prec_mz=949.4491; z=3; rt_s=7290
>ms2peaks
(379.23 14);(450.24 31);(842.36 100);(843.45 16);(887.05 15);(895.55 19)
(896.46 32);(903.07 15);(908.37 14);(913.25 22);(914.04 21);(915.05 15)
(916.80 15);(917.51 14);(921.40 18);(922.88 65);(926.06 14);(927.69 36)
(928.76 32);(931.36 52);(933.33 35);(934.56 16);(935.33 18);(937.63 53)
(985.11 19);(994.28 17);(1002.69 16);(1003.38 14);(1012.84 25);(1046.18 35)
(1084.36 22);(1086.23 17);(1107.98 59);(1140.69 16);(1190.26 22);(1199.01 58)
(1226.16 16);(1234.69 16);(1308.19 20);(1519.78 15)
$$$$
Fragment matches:
379.23: y3
450.24: y4
842.36: b6
843.45: b6 13C
917.51: y9-H2O
921.40: b7-H2O
935.33: y9
985.11: b15^2
1002.69: y17^2
1140.69: b18-H2O^2
1199.01: b19^2
1234.69: b20^2
1308.19: b21^2
1519.78: b11
Ranking:
  (+229.16)-NVVDGQPFTNW(+31.99)YDNGSNQVAFGR | very low, 35%
  anything else | medium, 65%
Precursor neutral mass: 2845.325 Da

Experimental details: The biological material was derived from Homo sapiens. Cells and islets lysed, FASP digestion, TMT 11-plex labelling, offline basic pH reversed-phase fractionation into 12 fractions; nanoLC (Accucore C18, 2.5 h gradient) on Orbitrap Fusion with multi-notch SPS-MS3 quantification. Peptides were produced with trypsin as the protease. Instrument used: Orbitrap Fusion. Fragmentation used: CID. Low-resolution MS/MS; allow 0.5 m/z on fragment masses.